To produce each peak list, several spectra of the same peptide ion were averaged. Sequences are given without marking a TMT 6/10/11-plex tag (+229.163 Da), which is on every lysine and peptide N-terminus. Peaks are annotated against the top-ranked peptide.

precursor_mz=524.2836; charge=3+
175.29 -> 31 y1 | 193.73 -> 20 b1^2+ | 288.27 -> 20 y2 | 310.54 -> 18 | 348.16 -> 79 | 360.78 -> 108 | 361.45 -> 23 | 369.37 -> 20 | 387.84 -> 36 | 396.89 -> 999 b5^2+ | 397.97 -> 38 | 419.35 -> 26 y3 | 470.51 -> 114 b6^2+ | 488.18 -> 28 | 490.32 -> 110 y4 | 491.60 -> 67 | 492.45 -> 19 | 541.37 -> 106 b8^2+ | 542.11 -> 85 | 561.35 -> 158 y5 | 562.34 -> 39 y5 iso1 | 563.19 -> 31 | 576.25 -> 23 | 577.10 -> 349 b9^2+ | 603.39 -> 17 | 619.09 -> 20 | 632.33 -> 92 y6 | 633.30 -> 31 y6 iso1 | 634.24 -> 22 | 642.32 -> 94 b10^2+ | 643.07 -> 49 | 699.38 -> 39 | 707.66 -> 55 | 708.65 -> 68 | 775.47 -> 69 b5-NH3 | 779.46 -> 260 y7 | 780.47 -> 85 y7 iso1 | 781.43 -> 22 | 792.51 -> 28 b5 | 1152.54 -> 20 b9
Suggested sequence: RFSGDFAAAMIR (confident, 99%)
Modifications: only the fixed ones
Chemical formula: C67[13C]4H112N19[15N]O18S
Monoisotopic mass: 1569.8289 Da
Cleavages seen: 8 of 11
Residues whose order the peaks leave open: F2-D5

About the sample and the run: The sample under study is from Zea mays. The fragments were produced by CID. Low-resolution MS/MS; allow 0.5 m/z on fragment masses.